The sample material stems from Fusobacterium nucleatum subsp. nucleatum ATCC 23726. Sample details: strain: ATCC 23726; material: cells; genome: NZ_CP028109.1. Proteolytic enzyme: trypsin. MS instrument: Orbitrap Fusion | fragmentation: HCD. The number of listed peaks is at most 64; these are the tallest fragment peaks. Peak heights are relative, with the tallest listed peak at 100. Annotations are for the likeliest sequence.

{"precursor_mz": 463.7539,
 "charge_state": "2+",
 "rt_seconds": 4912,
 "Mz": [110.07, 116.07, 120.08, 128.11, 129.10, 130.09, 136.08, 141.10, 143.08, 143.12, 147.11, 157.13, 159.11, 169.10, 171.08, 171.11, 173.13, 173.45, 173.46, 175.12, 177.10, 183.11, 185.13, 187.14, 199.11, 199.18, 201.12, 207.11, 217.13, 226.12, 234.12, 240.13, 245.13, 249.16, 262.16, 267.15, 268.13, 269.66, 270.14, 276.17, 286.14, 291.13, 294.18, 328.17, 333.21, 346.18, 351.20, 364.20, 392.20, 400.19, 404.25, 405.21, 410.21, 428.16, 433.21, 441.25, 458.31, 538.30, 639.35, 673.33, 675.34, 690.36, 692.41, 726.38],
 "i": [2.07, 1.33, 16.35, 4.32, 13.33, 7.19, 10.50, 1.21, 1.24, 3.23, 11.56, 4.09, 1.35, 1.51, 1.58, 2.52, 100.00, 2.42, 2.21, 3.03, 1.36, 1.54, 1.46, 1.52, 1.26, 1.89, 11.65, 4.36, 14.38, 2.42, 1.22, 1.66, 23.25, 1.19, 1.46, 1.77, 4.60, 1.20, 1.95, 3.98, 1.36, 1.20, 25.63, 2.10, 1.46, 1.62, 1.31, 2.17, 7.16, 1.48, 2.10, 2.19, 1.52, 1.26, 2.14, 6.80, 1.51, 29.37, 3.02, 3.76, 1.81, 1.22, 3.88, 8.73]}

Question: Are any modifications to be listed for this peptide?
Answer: No, none to report.

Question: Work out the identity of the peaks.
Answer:
* 120.08 = immonium F
* 129.10 = y1-18
* 130.09 = y1-17
* 147.11 = y1
* 171.11 = internal-TP-28
* 173.13 = a2
* 183.11 = b2-18
* 199.11 = internal-TP
* 201.12 = b2
* 217.13 = internal-PF-28
* 245.13 = internal-PF
* 268.13 = internal-STP-18
* 269.66 = y4^2
* 270.14 = b3-18
* 276.17 = y2-18
* 286.14 = internal-STP
* 294.18 = y2
* 328.17 = internal-TPF-18
* 346.18 = internal-TPF
* 392.20 = internal-PFF
* 433.21 = internal-STPF
* 441.25 = y3
* 538.30 = y4
* 639.35 = y5
* 726.38 = y6

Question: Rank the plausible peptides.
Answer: {"SLSTPFFK": "very high, 99%"}

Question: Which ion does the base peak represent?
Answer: m/z 173.13 is labelled a2, which refers to the first 2 residues (SL), charge 1+, minus CO.